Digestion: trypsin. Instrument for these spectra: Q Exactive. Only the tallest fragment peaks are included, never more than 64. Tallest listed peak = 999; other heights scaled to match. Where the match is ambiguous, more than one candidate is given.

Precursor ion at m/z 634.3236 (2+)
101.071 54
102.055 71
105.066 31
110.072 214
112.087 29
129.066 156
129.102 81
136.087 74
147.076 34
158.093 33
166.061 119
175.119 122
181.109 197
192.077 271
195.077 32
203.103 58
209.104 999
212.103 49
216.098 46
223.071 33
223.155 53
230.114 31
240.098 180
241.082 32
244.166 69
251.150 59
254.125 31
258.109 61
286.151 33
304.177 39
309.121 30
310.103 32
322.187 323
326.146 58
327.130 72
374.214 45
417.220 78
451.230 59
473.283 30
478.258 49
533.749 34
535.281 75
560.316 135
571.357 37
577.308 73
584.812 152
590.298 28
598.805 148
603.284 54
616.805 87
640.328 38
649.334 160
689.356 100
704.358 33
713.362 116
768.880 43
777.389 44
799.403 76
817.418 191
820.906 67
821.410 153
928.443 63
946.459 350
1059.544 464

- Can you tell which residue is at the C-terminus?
  Arginine (R)

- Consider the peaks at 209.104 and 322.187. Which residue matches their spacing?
  The gap is 113.083, which matches leucine or isoleucine (L/I), residue mass 113.084.

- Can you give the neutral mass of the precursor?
  From (m/z − 1.00728) × 2 we get 1266.633 Da.

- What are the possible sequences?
  AHLEQESVAQR
Conf.: 99%
Alternative assignments: none found

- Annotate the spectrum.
  175.119 y1, 374.214 y3, 473.283 y4, 560.316 y5, 689.356 y6, 817.418 y7, 946.459 y8, 1059.544 y9, 598.805 y10 2+, 209.104 b2, 322.187 b3, 451.230 b4, 158.093 y1-NH3, 286.151 y2-NH3, 799.403 y7-H2O, 928.443 y8-H2O, 304.177 b3-H2O, 181.109 a2, 223.155 HL-CO internal, 230.114 EQ-CO internal, 240.098 EQ-H2O internal, 251.150 HL internal, 258.109 EQ internal, 101.071 imm(Q), 102.055 imm(E), 110.072 imm(H), 112.087 imm(R-NH3)

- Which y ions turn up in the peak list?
  y1, y3, y4, y5, y6, y7, y8, y9 and y10.

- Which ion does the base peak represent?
  What appears at m/z 209.104 is b2, namely the first 2 residues (AH), charge 1+.